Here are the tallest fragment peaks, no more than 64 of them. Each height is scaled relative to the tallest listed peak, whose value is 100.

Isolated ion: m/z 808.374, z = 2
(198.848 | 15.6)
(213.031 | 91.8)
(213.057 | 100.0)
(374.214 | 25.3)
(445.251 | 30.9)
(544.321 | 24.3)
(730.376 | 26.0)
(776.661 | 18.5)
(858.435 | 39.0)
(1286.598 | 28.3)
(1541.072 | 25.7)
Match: GGSQGDQQQADVAGAAR
Confidence: 0.90
Could also be: -
Chemical formula: C62H102N24O27 | Calculated monoisotopic mass: 1614.7346 Da | Explained intensity: 41% | Bond coverage: 6 of 16 | From protein: Uncharacterized protein (CHLRE_02g111800v5, A0A2K3E312) | Protein positions: 70-86 | Organism: Chlamydomonas reinhardtii | Stretches of unproven order: G1-Q4, G5-Q8, A10-D11, G14-R17
Annotated peaks: 374.21 is y4+, 445.25 is y5+, 544.32 is y6+, 730.38 is y8+, 858.44 is y9+, 1286.60 is y13+

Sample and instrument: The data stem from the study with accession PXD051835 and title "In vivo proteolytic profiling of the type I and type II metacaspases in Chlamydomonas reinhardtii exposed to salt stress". The sample originates from Chlamydomonas reinhardtii. Digested with trypsin. Setup: Q Exactive HF, HCD.